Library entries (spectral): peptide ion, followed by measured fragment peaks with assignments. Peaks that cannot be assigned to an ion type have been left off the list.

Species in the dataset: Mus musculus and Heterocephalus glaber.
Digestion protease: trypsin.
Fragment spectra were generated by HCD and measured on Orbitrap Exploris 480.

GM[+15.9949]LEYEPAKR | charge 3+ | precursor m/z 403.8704
136.076 207 imm Y
141.066 177 b2-CH4SO
169.098 177 internal PA
175.120 514 y1
205.065 242 b2
215.140 313 internal LE-CO
236.157 307 y4 2+
243.135 135 internal LE
303.216 191 y2
374.254 229 y3
437.730 161 y7-H2O 2+
471.304 999 y4
600.346 218 y5
763.415 401 y6
Certainty: near certain, 99%

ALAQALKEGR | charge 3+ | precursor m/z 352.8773
157.134 832 a2
172.109 62 internal AQ-CO
175.120 109 y1
185.130 199 b2
200.104 360 internal AQ
232.140 218 y2
245.144 72 y4 2+
271.141 240 internal AQA
337.205 117 y6 2+
361.183 252 y3
392.226 211 y7-H2O 2+
392.723 457 y7-NH3 2+
436.751 624 y8 2+
489.281 517 y4
602.362 430 y5
673.401 999 y6
784.437 87 y7-NH3
801.457 109 y7
Certainty: near certain, 99%

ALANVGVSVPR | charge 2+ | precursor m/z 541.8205
157.134 270 a2
175.120 63 y1
185.128 244 b2
186.088 102 internal AN
255.146 101 y2-NH3
256.165 60 b3
272.171 87 y2
371.239 52 y3
458.273 177 y4
557.340 89 y5
614.361 999 y6
713.433 182 y7
827.480 178 y8
881.480 140 y9-NH3
898.502 340 y9
Certainty: near certain, 99%